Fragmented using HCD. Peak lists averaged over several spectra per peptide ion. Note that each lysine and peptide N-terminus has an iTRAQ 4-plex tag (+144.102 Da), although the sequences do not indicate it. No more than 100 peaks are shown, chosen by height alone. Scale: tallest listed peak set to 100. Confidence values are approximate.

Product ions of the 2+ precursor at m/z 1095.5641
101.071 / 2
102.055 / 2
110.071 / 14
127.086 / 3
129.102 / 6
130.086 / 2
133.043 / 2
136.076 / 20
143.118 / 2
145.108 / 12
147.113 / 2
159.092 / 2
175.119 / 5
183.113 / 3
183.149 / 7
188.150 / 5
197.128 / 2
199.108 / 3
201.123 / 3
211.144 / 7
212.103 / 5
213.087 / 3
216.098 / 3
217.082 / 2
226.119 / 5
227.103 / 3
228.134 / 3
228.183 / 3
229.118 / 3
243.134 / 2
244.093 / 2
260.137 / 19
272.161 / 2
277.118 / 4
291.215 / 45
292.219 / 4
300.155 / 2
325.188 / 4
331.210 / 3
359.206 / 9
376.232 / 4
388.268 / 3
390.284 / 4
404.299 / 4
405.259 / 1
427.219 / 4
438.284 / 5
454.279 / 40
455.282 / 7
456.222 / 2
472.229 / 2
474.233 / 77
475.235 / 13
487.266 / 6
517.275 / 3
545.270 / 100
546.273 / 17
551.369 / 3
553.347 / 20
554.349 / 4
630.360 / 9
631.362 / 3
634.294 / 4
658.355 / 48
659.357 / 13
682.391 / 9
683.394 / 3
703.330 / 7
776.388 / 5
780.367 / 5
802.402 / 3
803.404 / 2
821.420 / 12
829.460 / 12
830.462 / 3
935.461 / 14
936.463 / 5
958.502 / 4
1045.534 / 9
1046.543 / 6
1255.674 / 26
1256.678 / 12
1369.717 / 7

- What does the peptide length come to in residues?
  It contains 16 residues.

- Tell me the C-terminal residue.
  Lysine (K)

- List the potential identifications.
  DVDALYNPLSEFEVYK
Chance of being right: 0.99
Close rivals: none

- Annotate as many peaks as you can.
  y1+ 291.22
y2+ 454.28
y3+ 553.35
y4+ 682.39
y5+ 829.46
y6+ 958.50
y7+ 1045.53
y9+ 1255.67
y10+ 1369.72
b1+ 260.14
b2+ 359.21
b3+ 474.23
b4+ 545.27
b5+ 658.36
b6+ 821.42
b7+ 935.46
b3-H2O+ 456.22
a2+ 331.21
a4+ 517.28
a5+ 630.36
int. LS-H2O 183.11
int. PL-CO 183.15
int. LS 201.12
int. PL 211.14
int. NP 212.10
int. SE 217.08
int. EV 229.12
int. EF 277.12
int. DAL 300.16
int. NPL 325.19
int. PLSE 427.22
int. PLSEFE 703.33
E immonium 102.06
Y immonium 136.08
tag ion 145.11
y1+ 13C 292.22
y2+ 13C 455.28
b3+ 13C 475.24
b4+ 13C 546.27
y3+ 13C 554.35
a5+ 13C 631.36
b5+ 13C 659.36
y4+ 13C 683.39
y5+ 13C 830.46
b7+ 13C 936.46
y7+ 13C 1046.54
y9+ 13C 1256.68